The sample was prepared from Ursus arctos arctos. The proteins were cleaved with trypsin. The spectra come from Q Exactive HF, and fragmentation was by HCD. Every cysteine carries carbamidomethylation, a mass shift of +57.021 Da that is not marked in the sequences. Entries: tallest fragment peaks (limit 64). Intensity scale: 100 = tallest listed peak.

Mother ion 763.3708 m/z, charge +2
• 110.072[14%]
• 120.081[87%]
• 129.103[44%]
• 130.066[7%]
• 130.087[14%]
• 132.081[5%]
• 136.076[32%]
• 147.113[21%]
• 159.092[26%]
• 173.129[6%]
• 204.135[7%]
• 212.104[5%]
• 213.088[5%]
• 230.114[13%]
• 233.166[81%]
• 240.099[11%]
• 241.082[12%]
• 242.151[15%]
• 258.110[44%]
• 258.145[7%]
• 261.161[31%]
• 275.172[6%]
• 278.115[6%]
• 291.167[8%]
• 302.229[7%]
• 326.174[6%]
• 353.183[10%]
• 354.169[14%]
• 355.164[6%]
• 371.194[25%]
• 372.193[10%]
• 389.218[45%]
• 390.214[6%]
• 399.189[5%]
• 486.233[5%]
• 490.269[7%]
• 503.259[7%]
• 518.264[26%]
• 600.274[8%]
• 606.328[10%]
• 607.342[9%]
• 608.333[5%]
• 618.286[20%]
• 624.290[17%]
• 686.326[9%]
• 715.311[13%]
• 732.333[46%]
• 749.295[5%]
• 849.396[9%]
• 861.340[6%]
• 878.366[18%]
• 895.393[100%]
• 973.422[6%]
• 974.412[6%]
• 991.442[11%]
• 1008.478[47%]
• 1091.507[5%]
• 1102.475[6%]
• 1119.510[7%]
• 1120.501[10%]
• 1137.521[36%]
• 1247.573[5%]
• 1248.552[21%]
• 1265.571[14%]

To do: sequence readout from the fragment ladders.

For the precursor at m/z 763.3708 in charge state 2+, the neutral mass is 1524.727 Da.

y-ion ladder, read starting at the C-terminus, from H2O plus a proton (19.018):
y1 147.113: +128.095 = K
y2 275.172: +128.059 = Q
y4 503.259: +228.087 = possibly M + P, or N + N (order not shown)
y5 618.286: +115.027 = perhaps D
y6 732.333: +114.047 = N
y7 895.393: +163.060 = Y
y8 1008.478: +113.085 = L/I
y10 1265.571: +257.093 = possibly C(+57.02) + P, or E + Q (order not shown)
From the final y ion to the whole peptide (MH+): 260.16 = possibly F + L/I (order not shown)

The b ions, taken from the N-terminus, build up from a proton (1.007):
b2 261.161: +260.154 = possibly F + L/I (order not shown)
b3 389.218: +128.057 = Q
b4 518.264: +129.046 = E
b ion 1137.521: +619.257 = a gap (residues unknown)
Delta (MH+ - H2O - last b): 370.20 = a gap (residues unknown)

Across the two ladders, b 1137.521 to the complement of y 503.259: 114.04 = N
Across the two ladders, b 1137.521 to the complement of y 275.172: 114.05 = N

From these steps alone: <gap 260.154>QELYN<gap 115.027>NNQK. L stands for leucine or isoleucine, which have the same mass.

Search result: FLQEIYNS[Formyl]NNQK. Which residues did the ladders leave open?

- FL: calculated 260.152, observed 260.154
- S[Formyl]: calculated 115.027, observed 115.027
Calculated mass 1524.721 Da; observed 1524.727 Da.

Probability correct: 90%
Annotation:
  120.081 imm F
  129.103 y1-H2O
  130.087 y1-NH3
  136.076 imm Y
  147.113 y1
  230.114 internal QE-CO
  233.166 a2
  240.099 internal QE-H2O
  242.151 internal LQ
  258.110 internal QE
  258.145 y2-NH3
  261.161 b2
  275.172 y2
  278.115 internal YN
  353.183 internal LQE-H2O
  371.194 internal LQE
  372.193 b3-NH3
  389.218 b3
  486.233 y4-NH3
  490.269 a4
  503.259 y4
  518.264 b4
  600.274 y5-H2O
  618.286 y5
  624.290 y10-H2O²⁺
  732.333 y6
  878.366 y7-NH3
  895.393 y7
  991.442 y8-NH3
  1008.478 y8
  1119.510 b9-H2O
  1120.501 b9-NH3
  1137.521 b9
  1247.573 y10-H2O
  1248.552 y10-NH3
  1265.571 y10